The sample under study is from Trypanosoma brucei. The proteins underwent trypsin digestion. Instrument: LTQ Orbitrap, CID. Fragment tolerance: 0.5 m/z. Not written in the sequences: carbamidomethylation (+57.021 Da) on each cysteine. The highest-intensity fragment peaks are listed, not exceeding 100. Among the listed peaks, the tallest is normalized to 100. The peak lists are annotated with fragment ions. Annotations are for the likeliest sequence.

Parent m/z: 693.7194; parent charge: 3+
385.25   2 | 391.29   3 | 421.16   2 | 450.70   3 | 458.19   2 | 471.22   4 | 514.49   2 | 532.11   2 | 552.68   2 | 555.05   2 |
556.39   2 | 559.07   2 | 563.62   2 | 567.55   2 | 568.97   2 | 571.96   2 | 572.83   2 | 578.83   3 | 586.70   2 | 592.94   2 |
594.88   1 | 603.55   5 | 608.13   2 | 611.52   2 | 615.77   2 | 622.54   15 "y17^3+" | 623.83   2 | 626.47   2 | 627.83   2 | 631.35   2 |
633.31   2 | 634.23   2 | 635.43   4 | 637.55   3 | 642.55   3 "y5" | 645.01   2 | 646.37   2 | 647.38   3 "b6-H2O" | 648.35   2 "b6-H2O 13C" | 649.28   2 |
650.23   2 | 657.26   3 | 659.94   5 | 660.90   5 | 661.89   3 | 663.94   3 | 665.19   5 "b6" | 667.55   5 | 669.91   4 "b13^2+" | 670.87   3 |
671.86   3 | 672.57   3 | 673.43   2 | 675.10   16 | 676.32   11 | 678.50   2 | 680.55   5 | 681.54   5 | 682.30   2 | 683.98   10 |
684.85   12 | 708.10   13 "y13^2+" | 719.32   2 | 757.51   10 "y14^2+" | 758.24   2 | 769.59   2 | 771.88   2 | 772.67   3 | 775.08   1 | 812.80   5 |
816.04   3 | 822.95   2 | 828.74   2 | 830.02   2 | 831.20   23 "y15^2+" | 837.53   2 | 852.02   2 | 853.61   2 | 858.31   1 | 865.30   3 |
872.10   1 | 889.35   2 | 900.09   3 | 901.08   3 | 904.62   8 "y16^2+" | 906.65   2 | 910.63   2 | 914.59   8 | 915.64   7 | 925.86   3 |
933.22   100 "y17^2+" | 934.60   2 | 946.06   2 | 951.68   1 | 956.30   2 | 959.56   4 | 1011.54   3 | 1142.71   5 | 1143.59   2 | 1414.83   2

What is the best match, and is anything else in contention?
TLGFM(ox)VPALAHIAVQEPLR [secure, 99%]